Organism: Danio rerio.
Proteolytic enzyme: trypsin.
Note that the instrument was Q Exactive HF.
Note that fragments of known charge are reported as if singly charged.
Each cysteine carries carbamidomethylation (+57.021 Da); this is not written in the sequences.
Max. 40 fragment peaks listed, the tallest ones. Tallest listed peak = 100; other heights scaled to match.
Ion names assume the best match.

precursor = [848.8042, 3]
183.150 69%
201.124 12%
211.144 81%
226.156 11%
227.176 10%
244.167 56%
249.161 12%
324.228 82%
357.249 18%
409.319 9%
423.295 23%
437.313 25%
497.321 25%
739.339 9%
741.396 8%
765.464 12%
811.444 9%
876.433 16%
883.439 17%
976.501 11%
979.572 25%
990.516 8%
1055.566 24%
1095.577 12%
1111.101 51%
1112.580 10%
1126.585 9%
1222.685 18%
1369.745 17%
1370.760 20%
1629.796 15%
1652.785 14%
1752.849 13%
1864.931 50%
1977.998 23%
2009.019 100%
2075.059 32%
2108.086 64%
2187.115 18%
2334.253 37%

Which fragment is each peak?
{"244.17": "y2 +PK", "357.25": "y3 +L", "765.46": "y7", "1222.69": "y11", "1369.75": "y12 +F", "976.50": "y17^2", "2009.02": "y18 +G", "2108.09": "y19 +V", "1111.10": "y20^2 +L", "2334.25": "y21 +I", "211.14": "b2 +IP", "324.23": "b3 +I", "437.31": "b4 +L", "2075.06": "b19", "226.16": "y2-H2O", "741.40": "y13-NH3^2", "183.15": "a2", "409.32": "a4", "201.12": "internal-LS", "227.18": "internal-IL", "423.30": "internal-PILV", "1370.76": "y12 M+1"}

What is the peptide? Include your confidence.
IPILVGTTNHEFGWTLSHAILPK (firm, 99%)

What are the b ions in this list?
b2, b3, b4 and b19.

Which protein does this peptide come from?
Carboxylic ester hydrolase (ces3, Q1LUZ9), residues 330 to 352.

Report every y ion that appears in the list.
y2, y3, y7, y11, y12, y17, y18, y19, y20 and y21.